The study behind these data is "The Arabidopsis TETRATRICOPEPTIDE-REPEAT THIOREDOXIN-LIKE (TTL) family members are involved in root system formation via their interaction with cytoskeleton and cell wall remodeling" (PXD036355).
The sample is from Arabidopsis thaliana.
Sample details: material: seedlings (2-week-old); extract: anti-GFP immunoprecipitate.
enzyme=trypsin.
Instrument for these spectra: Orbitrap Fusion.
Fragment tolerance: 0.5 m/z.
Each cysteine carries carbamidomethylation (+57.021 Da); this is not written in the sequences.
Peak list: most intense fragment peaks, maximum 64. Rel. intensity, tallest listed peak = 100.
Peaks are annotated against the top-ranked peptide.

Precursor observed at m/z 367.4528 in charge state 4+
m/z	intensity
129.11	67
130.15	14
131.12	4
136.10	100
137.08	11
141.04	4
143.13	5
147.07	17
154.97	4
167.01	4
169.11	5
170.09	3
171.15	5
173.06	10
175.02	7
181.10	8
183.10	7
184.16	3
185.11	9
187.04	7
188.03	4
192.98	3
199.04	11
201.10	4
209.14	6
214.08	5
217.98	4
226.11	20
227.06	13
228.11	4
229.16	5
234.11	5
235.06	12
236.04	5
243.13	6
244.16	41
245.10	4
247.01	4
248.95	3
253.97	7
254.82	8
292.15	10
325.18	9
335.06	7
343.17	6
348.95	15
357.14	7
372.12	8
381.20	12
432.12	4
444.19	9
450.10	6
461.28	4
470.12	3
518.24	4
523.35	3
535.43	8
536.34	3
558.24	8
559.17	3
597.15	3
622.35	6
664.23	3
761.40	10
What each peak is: 147.07 [y1], 244.16 [y2], 761.40 [y6], 381.20 [y6++], 129.11 [y1-H2O], 226.11 [y2-H2O], 518.24 [y4-NH3], 235.06 [a2], 372.12 [y3 or y6-H2O++], 136.10 [Imm-Y]
Likeliest peptide: YVDKVTPEYKPK
Assignment confidence: firm
Modifications: none; Elemental formula: C69H107N15O20; Precursor mass error: +0.3 ppm; Matched intensity: 47%; Bond coverage: 3 of 11; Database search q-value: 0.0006; Neutral mass: 1465.782 Da; Residues whose order the peaks leave open: Y1-T6, P7-K10